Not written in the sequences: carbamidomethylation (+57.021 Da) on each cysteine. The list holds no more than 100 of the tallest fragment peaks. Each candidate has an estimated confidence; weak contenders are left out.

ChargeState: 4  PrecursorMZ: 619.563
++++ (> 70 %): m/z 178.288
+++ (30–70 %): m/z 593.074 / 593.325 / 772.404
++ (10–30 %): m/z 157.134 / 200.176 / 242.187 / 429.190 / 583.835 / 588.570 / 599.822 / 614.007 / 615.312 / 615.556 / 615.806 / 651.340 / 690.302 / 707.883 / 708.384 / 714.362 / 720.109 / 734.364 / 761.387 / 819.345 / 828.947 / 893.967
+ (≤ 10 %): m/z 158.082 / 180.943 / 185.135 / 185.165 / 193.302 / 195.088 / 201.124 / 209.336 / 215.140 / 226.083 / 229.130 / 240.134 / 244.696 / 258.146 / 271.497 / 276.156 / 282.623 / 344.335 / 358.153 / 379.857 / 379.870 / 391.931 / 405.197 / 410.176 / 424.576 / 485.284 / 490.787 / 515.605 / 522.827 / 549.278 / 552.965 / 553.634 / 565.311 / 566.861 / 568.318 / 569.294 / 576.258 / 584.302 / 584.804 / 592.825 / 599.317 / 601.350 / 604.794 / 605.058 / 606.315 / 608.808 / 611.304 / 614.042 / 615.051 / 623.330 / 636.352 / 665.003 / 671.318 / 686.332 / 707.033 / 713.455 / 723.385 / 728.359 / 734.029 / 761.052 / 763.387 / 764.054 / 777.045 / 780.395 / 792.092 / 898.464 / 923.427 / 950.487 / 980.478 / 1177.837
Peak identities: nothing assigned
ID: unassigned
Neutral mass: 2474.223 Da

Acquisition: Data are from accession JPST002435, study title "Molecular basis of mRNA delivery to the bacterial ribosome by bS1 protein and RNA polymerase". The sample analysed here came from Escherichia coli. Sample conditions: fraction: peptide SEC fraction 8. Peptides were produced with trypsin as the protease. Run on Orbitrap Fusion Lumos, fragmented with HCD.